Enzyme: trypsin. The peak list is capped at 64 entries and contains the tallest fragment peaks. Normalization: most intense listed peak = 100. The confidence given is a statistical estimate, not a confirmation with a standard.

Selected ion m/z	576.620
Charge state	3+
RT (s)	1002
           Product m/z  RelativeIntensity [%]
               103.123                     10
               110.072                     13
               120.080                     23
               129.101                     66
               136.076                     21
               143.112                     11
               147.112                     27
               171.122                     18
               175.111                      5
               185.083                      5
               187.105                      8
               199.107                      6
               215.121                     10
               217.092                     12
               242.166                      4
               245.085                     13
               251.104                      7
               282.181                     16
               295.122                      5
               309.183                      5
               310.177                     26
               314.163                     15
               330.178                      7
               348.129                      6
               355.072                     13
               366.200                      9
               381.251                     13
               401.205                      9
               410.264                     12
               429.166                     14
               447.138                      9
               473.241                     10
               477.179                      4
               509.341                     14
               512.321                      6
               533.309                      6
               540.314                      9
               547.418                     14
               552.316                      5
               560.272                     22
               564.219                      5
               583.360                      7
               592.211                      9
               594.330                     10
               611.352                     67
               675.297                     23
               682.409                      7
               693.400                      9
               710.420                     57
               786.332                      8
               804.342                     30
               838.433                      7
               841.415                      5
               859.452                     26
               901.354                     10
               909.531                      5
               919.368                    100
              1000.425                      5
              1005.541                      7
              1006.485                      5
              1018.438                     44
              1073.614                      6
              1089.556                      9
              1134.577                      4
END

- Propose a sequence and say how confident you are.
  SNKPIAVVDEDSYYK
Posterior probability: 0.99

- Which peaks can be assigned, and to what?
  {"136.08": "immonium Y", "147.11": "y1", "251.10": "int SY", "282.18": "int PIA", "310.18": "y2", "330.18": "b3", "381.25": "int PIAV", "447.14": "int DEDS", "473.24": "y3", "512.32": "a5", "540.31": "b5", "560.27": "y4", "583.36": "a6", "594.33": "b6-NH3", "611.35": "b6", "675.30": "y5", "693.40": "b7-NH3", "710.42": "b7", "786.33": "y6-H2O", "804.34": "y6", "901.35": "y7-H2O", "919.37": "y7", "1000.43": "y8-H2O", "1018.44": "y8"}

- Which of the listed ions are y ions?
  y1, y2, y3, y4, y5, y6, y7 and y8.

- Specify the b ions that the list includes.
  b3, b5, b6 and b7.